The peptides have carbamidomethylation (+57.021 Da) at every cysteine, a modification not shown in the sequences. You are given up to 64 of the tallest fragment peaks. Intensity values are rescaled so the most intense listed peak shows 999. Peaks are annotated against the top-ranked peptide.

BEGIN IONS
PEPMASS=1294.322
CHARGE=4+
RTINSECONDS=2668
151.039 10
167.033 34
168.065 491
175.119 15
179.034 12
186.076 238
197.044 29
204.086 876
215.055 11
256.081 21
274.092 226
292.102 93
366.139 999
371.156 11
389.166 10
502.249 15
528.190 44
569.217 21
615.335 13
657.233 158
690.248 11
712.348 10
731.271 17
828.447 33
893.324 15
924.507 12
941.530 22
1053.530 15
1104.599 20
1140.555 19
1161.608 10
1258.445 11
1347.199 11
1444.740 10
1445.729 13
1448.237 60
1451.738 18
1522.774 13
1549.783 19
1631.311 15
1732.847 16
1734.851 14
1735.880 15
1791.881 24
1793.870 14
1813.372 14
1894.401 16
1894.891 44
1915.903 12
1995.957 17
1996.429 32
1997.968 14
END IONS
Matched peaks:
ion	m/z
y1 +R	175.119
b4	389.166
b5 +I	502.249
b6 +L	615.335
b8 +NV	828.447
b9 +L	941.530
b10 +Y	1104.599
b11 +G	1161.608
b14 +PDA	1444.740
y16-NH3	1734.851
b4-H2O	371.156
b7-NH3	712.348
b9-NH3	924.507
HexNAc-2H2O oxonium	168.065
HexNAc-H2O oxonium	186.076
HexNAc oxonium	204.086
NeuAc-H2O oxonium	274.092
NeuAc oxonium	292.102
HexHexNAc oxonium	366.139
Hex2HexNAc oxonium	528.190
HexHexNAcNeuAc oxonium	657.233
Y1^2	1448.237
Y2^2	1549.783
Assignment: SDSVILNVLYGPDAPTISPLN(+2481.89)TSYR, probability 90%
PTMs: an N-glycan of composition HexNAc6Hex6NeuAc1 on N21
Monoisotopic mass: 5173.2642 Da
Measured neutral mass: 5173.259 Da
Residues whose order the peaks leave open: S1-V4, N7-V8, P12-A14, P15-Y24

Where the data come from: Tissue samples come in paired C and N pieces from nine donors (G2–G10), possibly cancer and adjacent normal tissue. Plasma and RB samples were processed in triplicate with additional pretreatment variants (SMSC, RPR). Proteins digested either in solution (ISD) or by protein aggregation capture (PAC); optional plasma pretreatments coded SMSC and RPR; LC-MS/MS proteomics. Enzyme: trypsin. Fragmentation technique: HCD.